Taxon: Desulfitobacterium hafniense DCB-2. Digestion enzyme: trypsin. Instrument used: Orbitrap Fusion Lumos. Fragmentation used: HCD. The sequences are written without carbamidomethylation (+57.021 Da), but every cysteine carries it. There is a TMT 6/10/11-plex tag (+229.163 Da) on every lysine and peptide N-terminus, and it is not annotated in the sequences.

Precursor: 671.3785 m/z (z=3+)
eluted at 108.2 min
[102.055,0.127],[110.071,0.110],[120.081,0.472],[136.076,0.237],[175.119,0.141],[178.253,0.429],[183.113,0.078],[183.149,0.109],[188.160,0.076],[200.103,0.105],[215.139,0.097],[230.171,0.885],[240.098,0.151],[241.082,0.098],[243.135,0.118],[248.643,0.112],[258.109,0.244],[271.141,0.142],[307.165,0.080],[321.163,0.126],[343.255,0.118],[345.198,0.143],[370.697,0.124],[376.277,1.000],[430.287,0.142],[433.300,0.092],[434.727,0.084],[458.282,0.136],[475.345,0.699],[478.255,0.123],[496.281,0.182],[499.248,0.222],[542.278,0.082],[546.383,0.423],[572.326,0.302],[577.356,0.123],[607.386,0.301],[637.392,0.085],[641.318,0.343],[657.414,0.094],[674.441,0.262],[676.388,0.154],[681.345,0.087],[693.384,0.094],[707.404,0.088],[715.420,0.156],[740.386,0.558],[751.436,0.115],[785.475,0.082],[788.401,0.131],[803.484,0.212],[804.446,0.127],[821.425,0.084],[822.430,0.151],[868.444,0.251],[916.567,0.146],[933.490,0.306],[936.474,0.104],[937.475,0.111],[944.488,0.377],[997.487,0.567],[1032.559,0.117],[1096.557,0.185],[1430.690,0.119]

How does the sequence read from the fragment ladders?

With m/z 671.3785 and charge 3+, the precursor has a neutral mass of 2011.114 Da.

We read the y series from the C-terminus, starting from water plus a proton (19.018):
y1 376.277: +357.259 = K(+229.16)
y2 475.345: +99.068 = V
y3 546.383: +71.038 = A
y4 674.441: +128.058 = Q
y5 803.484: +129.043 = E
y6 916.567: +113.083 = L/I
Remaining mass between the last y ion and MH+: 1095.55 = a stretch that the mass alone does not identify

b series, reading in from the N-terminus, initial value a proton (1.007):
b2 478.255: +477.248 = tentatively M(+15.99) + T, after taking off the terminal +229.16, order unknown
b3 641.318: +163.063 = Y
b4 740.386: +99.068 = V
b5 868.444: +128.058 = Q
b6 997.487: +129.043 = E
b7 1096.557: +99.070 = V

These steps get as far as [477.248]YVQEVLEQAVK, leaving the gaps open. L = Leu or Ile.

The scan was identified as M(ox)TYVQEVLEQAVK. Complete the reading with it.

477.248: (tmt)-M(ox)T, 477.246 by calculation
Calculated mass 2011.107 Da; observed 2011.114 Da.

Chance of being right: 0.99
Assignments: y1 376.277, y2 475.345, y3 546.383, y4 674.441, y5 803.484, y6 916.567, b2 478.255, b3 641.318, b4 740.386, b5 868.444, b6 997.487, b7 1096.557, y4-17 657.414, y5-18 785.475, b4-64 676.388, b5-64 804.446, b6-64 933.490, b7-64 1032.559, E immonium 102.055, Y immonium 136.076, tag ion 230.171